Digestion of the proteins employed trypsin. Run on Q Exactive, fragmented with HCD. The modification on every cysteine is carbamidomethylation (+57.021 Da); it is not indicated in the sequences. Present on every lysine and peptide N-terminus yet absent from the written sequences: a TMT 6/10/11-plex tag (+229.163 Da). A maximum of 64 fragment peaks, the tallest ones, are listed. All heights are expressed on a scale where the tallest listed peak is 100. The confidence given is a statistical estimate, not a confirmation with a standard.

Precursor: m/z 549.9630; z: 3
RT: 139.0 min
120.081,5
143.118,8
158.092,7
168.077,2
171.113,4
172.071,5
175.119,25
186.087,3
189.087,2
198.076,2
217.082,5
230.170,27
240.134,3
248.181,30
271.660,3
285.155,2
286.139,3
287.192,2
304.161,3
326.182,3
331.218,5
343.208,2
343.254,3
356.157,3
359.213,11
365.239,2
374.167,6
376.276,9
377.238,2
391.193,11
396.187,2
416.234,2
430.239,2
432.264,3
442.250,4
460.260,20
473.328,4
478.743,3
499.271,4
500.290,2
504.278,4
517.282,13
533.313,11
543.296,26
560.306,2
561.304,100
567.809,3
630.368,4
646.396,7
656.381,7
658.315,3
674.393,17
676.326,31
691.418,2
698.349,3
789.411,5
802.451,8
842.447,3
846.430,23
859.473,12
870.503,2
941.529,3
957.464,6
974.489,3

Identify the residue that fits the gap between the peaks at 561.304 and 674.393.
Gap of 113.089 observed, consistent with residue mass 113.084 for leucine or isoleucine (L/I).

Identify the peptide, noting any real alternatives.
ETTIQGLDGLSER
Probability: 99%

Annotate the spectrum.
561.304: b3
676.326: y6
230.170: tag ion
543.296: b3-H2O
175.119: y1
846.430: y8
460.260: b2
674.393: b4
859.473: b6
359.213: b1
533.313: a3
391.193: y3
802.451: b5
143.118: GL-CO internal
646.396: a4
158.092: y1-NH3
656.381: b4-H2O
374.167: y3-NH3
957.464: y9-NH3
789.411: y7
217.082: SE internal
331.218: a1
442.250: b2-H2O
504.278: y4
171.113: GL internal
432.264: a2
974.489: y9
286.139: GLD internal
304.161: y2
186.087: QG internal
658.315: y6-H2O
478.743: y9-H2O²⁺
842.447: b6-NH3
189.087: SE-CO internal

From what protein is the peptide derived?
Fructose-bisphosphate aldolase B (ALDOB, P05062), residues 122 to 134.

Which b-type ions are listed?
b1, b2, b3, b4, b5 and b6.